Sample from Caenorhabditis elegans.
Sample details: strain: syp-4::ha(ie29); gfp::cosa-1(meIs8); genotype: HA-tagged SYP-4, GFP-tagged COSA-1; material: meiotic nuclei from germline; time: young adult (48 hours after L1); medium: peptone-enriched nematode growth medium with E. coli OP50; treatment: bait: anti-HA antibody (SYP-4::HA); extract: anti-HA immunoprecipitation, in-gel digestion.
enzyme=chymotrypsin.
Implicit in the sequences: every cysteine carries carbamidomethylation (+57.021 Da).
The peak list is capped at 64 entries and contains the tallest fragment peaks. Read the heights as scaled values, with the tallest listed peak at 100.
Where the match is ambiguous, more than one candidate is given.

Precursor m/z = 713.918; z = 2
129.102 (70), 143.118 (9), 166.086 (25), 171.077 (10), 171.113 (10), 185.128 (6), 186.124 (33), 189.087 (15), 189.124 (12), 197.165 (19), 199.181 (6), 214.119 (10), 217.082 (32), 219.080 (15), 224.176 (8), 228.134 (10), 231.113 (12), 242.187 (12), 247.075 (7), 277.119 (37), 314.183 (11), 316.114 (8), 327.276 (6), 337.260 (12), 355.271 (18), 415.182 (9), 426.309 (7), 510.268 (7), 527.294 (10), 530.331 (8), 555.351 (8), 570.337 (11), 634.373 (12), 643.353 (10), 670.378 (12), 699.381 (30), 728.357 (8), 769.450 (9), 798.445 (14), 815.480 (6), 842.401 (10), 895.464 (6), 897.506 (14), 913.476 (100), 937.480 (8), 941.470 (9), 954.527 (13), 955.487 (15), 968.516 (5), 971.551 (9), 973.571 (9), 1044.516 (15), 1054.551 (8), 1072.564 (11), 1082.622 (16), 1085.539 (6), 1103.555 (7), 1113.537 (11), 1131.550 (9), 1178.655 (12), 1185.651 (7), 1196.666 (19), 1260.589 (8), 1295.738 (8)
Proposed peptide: KLIAEDVQGKNVL
Estimated probability: 99%
Molecular formula: C63H111N17O20 | Calculated mass: 1425.8191 Da | Share of listed intensity explained: 26% | Organism: Caenorhabditis elegans | Measured neutral mass: 1425.821 Da | Order taken from the database: K1-L2
Fragment matches:
  530.33 y5
  1072.56 y10
  1185.65 y11 +I
  242.19 b2 +KL
  355.27 b3 +I
  426.31 b4 +A
  555.35 b5 +E
  670.38 b6 +D
  769.45 b7 +V
  897.51 b8 +Q
  954.53 b9 +G
  1082.62 b10 +K
  1196.67 b11 +N
  1295.74 b12 +V
  1054.55 y10-H2O
  224.18 b2-H2O
  337.26 b3-H2O
  1178.66 b11-H2O
  327.28 a3
  314.18 internal QGK
  316.11 internal AED
  415.18 internal AEDV